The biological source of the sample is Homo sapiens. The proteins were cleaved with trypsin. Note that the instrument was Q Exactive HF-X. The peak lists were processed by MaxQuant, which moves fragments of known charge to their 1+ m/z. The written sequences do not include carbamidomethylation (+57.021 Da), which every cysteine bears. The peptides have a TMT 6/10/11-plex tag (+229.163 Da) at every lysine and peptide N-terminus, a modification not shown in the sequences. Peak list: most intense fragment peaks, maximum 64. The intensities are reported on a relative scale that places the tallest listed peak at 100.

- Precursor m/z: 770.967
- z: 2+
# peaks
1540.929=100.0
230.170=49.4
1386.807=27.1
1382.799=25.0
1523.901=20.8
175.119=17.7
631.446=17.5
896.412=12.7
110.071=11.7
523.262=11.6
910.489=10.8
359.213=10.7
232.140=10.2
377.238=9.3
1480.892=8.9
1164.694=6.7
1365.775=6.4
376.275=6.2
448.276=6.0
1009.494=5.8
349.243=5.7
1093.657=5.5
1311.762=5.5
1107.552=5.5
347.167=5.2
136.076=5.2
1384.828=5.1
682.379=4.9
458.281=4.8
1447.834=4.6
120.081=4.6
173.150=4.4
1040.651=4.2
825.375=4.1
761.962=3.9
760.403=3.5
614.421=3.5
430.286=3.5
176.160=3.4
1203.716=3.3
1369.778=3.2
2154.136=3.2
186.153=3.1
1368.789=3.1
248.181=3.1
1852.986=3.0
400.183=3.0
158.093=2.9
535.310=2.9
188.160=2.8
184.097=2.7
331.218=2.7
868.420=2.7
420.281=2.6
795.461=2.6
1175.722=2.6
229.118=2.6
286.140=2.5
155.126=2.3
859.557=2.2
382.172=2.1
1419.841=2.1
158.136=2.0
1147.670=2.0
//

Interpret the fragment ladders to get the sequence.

Precursor m/z 770.967, charge 2+, neutral mass 1539.919 Da.

Stepping through the y ions from the C-terminus, beginning from water plus a proton (19.018):
y1 175.119: +156.101 = R
y3 631.446: +456.327 = a mass that would fit K(+229.16) + V
y5 859.557: +228.111 = a mass that would fit D + L/I, or E + V, or M + P
y7 1093.657: +234.100 = a mass that would fit A + Y, or F + S, or H + P
y8 1164.694: +71.037 = A
MH+ exceeds the last y ion by 376.23, corresponding to F with the terminal +229.16

b-ion series, N-terminus onward, starting at 1.007 (a proton):
b1 377.238: +376.231 = F with the terminal +229.16
b2 448.276: +71.038 = A
b3 535.310: +87.034 = S
b4 682.379: +147.069 = F
b5 795.461: +113.082 = L/I
b6 910.489: +115.028 = D
Subtracting water and the last b ion from MH+: 612.43 = an open gap

Combined: FASFLD[gap 456.327]R. These steps give only the mass of each gap. I and L are not distinguished.

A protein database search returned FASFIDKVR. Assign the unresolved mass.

The gap of 456.327 is K(tmt)V, calculated 456.326.
The peptide's calculated mass is 1539.918 Da.

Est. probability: 0.99
Ions assigned:
| m/z | ion |
|---|---|
| 120.08 | imm F |
| 158.09 | y1-NH3 |
| 175.12 | y1 |
| 230.17 | intact tag |
| 349.24 | a1 |
| 377.24 | b1 |
| 420.28 | a2 |
| 430.29 | y5²⁺ |
| 448.28 | b2 |
| 535.31 | b3 |
| 614.42 | y3-NH3 |
| 631.45 | y3 |
| 682.38 | b4 |
| 761.96 | p-H2O²⁺ |
| 795.46 | b5 |
| 859.56 | y5 |
| 910.49 | b6 |
| 1093.66 | y7 |
| 1147.67 | y8-NH3 |
| 1164.69 | y8 |
| 1540.93 | p |